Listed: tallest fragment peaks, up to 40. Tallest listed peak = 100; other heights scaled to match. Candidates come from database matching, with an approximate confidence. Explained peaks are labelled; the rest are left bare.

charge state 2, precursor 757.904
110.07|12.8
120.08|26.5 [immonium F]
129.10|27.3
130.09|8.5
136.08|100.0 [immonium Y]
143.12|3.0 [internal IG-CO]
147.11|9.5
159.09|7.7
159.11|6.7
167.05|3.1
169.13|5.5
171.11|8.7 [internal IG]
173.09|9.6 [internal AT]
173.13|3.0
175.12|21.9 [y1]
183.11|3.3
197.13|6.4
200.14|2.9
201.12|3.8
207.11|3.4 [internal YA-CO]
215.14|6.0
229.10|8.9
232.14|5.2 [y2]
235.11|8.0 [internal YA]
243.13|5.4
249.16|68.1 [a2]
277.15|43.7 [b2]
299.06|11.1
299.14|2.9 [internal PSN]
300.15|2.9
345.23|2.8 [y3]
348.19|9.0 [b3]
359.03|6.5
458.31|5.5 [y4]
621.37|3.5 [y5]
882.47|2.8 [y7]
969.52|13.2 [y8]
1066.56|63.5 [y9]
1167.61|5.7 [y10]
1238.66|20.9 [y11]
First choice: LYATPSNFYLIGR (almost certain)
Modifications: none
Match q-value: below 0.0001
Observed mass: 1513.793 Da
Order not shown by the fragments: L1-Y2, N7-F8

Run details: Origin (species): Arabidopsis thaliana. Recorded for this sample: strain: Col-0; material: roots; treatment: naphthyl acetic acid; dose: 5 µM; time: 3 days after treatment (17 days growth); medium: 0.3x Murashige and Skoog, 1% sucrose, liquid; extract: anti-GFP co-immunoprecipitation of crosslinked microsomes. Peptides were produced with trypsin as the protease. Mass spectrometer: Q Exactive.